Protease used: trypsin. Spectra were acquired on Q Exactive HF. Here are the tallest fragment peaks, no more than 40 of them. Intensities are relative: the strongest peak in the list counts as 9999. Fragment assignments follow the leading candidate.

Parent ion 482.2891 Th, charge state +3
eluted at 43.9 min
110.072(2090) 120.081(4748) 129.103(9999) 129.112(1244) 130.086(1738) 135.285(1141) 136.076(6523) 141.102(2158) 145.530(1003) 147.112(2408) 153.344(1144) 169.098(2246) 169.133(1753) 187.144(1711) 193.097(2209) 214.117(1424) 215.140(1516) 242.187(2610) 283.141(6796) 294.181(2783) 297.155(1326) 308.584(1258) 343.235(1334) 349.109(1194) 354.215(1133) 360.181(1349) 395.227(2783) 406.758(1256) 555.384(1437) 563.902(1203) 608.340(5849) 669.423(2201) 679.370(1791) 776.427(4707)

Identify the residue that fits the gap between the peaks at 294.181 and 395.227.
The match is threonine (T): gap 101.046, residue mass 101.048.

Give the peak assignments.
y1 +K = 147.112 | y2 +F = 294.181 | y3 +T = 395.227 | y5 +NV = 608.340 | y6 +A = 679.370 | y7 +P = 776.427 | b2 +LK = 242.187 | b3 +T = 343.235 | b5 +LV = 555.384 | b6 +N = 669.423 | y1-H2O = 129.103 | y1-NH3 = 130.086 | internal NPA = 283.141 | imm. F = 120.081

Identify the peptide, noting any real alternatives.
LKTLVNPANVTFK [99%]